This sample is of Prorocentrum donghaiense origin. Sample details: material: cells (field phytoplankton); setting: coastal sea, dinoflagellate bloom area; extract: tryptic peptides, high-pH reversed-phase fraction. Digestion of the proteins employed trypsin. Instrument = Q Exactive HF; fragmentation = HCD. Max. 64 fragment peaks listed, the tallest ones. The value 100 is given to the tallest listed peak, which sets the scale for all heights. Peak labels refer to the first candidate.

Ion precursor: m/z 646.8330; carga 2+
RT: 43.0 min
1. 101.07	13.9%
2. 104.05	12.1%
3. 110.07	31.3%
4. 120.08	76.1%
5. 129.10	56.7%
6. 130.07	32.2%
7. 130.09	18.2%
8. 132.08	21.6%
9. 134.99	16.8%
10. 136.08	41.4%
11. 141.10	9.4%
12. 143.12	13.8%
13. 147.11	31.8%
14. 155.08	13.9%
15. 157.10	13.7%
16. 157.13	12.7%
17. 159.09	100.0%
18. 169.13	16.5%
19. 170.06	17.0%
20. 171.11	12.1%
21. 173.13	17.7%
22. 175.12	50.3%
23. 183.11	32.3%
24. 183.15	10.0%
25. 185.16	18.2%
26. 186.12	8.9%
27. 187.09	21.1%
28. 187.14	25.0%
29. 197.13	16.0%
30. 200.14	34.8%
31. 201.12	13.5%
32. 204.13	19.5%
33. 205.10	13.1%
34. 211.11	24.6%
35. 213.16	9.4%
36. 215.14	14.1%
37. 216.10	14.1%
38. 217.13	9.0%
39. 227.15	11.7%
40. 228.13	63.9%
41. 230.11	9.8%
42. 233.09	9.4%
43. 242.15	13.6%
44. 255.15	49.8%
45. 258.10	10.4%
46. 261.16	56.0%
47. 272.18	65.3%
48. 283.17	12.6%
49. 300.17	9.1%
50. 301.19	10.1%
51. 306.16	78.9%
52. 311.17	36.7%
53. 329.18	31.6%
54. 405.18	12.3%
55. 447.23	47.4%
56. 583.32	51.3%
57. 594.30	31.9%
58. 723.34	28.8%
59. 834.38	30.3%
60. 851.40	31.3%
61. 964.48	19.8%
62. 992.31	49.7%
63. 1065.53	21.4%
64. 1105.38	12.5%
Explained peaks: 101.07 (imm Q), 120.08 (imm F), 129.10 (y_1-H2O+), 130.09 (y_1-NH3+), 147.11 (y_1+), 159.09 (imm W), 186.12 (y_2-H2O+), 187.14 (internal-TL-CO), 197.13 (internal-TL-H2O), 200.14 (a_2+), 204.13 (y_2+), 211.11 (b_2-NH3+), 215.14 (internal-TL), 216.10 (internal-NT), 228.13 (b_2+), 242.15 (internal-LQ), 261.16 (y_3+), 301.19 (a_3+), 311.17 (b_3-H2O+), 329.18 (b_3+), 405.18 (internal-QEF), 447.23 (y_4+), 594.30 (y_5+), 723.34 (y_6+), 834.38 (y_7-NH3+), 851.40 (y_7+), 964.48 (y_8+), 1065.53 (y_9+)
Putative IDs:
#1 LNTLQEFWGGK (99%)
Elemental formula: C60H89N15O17; Monoisotopic mass: 1291.6561 Da; Precursor mass error: -3.6 ppm; Matched intensity: 52%; Cleavages seen: 9 of 10; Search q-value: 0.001; From protein: Uncharacterized protein (PCOR1329_LOCUS34843, A0ABN9T2R6); Protein positions: 24-34; Residues the ladder does not order: L1-N2